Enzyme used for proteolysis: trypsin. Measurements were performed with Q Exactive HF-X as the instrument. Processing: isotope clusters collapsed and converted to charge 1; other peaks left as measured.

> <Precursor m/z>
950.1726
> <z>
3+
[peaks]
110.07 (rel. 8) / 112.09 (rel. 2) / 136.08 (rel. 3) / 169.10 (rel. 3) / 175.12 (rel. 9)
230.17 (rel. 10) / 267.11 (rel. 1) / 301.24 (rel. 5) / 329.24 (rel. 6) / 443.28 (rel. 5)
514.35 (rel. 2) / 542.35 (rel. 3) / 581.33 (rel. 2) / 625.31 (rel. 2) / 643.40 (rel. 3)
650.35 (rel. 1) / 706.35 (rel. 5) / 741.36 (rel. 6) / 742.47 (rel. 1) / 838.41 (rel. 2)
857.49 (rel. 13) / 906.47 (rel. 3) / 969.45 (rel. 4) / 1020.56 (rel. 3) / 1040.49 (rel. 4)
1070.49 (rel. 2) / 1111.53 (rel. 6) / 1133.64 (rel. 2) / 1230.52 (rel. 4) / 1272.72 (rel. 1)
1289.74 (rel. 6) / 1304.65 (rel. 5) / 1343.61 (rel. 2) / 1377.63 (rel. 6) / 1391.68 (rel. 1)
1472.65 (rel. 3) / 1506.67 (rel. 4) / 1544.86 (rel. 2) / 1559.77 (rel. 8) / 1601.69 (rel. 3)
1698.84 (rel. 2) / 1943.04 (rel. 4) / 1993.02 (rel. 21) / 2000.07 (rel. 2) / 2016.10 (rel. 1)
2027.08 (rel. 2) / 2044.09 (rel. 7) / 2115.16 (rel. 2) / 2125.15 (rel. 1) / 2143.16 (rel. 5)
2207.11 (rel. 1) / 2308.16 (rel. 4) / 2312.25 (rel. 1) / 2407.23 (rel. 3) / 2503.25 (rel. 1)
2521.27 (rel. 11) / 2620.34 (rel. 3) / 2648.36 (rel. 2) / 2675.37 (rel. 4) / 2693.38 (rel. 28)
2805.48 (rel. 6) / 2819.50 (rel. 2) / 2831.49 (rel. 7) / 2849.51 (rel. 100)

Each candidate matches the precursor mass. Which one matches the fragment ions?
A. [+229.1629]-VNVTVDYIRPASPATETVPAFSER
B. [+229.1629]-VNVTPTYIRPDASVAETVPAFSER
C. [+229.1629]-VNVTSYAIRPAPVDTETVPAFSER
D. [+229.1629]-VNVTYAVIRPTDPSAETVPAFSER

A
Matches among the b and y ions: 19 for A, 10 for B, 10 for C and 10 for D.

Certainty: 0.99
Fragment assignments:
ion	m/z
R-NH3 immonium	112.09
Y immonium	136.08
y1	175.12
whole tag	230.17
a1	301.24
b1	329.24
b2	443.28
a3	514.35
b3	542.35
b4	643.40
y6	706.35
b5	742.47
b6	857.49
y8	906.47
b7	1020.56
b8	1133.64
b9-NH3	1272.72
b9	1289.74
y12	1304.65
y13	1391.68
b12	1544.86
y15	1559.77
y16-NH3	1698.84
b16	1943.04
a17	2016.10
b17	2044.09
a18	2115.16
b18-H2O	2125.15
b18	2143.16
y23-NH3	2503.25